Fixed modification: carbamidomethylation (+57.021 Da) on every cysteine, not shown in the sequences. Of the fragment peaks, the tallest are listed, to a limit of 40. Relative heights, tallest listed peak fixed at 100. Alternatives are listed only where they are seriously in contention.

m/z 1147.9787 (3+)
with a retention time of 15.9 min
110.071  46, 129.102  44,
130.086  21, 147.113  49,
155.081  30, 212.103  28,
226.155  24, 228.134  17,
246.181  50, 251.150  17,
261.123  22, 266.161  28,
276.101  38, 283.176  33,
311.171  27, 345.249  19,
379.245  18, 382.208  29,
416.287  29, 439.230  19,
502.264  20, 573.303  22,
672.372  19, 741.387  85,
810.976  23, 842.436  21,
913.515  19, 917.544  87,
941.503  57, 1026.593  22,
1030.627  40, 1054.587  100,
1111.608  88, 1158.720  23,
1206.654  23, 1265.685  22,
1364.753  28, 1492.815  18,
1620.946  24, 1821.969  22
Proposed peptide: LRNELDTVLGPGVQVTEPDLHKLPYLQAVVK, probability 50%; LRNEIDTVLGPGVQVTEPDLHKLPYLQAVVK, probability 50%
Neutral mass: 3440.914 Da
Peak annotations for the leading candidate: 110.071 -> Imm-H; 129.102 -> y1-H2O; 130.086 -> y1-NH3; 147.113 -> y1; 155.081 -> GP internal; 212.103 -> GPG internal; 228.134 -> VQ internal; 246.181 -> y2; 251.150 -> LH internal; 261.123 -> PY internal; 266.161 -> HK internal; 311.171 -> GPGV internal; 345.249 -> y3; 379.245 -> LHK internal; 382.208 -> PGVQ internal; 416.287 -> y4; 502.264 -> PYLQ internal; 573.303 -> PYLQA internal; 672.372 -> PYLQAV internal; 741.387 -> b6; 810.976 -> y14^2; 842.436 -> b7; 917.544 -> y8; 941.503 -> b8; 1026.593 -> a9; 1030.627 -> y9; 1054.587 -> b9; 1111.608 -> b10; 1158.720 -> y10; 1206.654 -> b22^2; 1265.685 -> b12; 1364.753 -> b13; 1492.815 -> b14; 1620.946 -> y14; 1821.969 -> b17

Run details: Digested with trypsin. MS instrument: Q Exactive.